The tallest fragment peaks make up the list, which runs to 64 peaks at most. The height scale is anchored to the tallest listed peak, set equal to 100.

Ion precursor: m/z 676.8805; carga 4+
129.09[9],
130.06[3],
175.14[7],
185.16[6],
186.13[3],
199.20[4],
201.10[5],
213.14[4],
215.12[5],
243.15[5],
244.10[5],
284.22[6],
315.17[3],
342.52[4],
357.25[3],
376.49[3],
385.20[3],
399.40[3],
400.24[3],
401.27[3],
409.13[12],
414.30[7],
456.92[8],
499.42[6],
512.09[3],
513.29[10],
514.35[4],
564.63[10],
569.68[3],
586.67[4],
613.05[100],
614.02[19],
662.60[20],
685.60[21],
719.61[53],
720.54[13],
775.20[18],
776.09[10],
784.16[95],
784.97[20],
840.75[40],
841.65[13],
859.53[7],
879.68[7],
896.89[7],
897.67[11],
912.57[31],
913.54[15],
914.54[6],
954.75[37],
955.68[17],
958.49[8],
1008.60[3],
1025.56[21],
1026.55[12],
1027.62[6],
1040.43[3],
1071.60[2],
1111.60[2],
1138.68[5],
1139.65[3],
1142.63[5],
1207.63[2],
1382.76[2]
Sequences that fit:
  KSVVVNGIDLLENVPPRTENELLR (very strong, 99%)
Modifications: none
Mass error: +0.4 ppm
Backbone bonds with an ion: 12 of 23
Taxon: Mus musculus
Observed mass: 2703.493 Da
Order taken from the database: K1-V3, V5-I8, P16-E21
Marked peaks: y10²⁺ at 613.05, y13²⁺ at 784.16, y12²⁺ at 719.61, y14²⁺ at 840.75, y16²⁺ at 954.75, b9 at 912.57, b10 at 1025.56, y11²⁺ at 662.60, y13-H2O²⁺ or y13-NH3²⁺ at 775.20, b9+i at 913.54, b10+i at 1026.55, b5 or b10²⁺ at 513.29, y9²⁺ at 564.63, b9²⁺ at 456.92, y15²⁺ at 896.89, b4 at 414.30, y1 at 175.14, b11 at 1138.68, y3²⁺ at 201.10, y3 at 401.27, b10-NH3 at 1008.60, b11+i at 1139.65, b8²⁺ at 399.40, b3 at 315.17, y10-NH3 at 1207.63

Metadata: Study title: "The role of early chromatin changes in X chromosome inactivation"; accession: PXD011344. Organism(s): Mus musculus. Experimental condition: strain: TX1072 female embryonic stem cell line or derived clone; material: embryonic stem cell nuclear extract; extract: anti-FLAG immunoprecipitation, on-bead digest. Peptides were generated by digestion with trypsin. Spectra from Orbitrap Fusion, fragmentation method HCD. The fragment scans are low resolution (about ±0.5 m/z).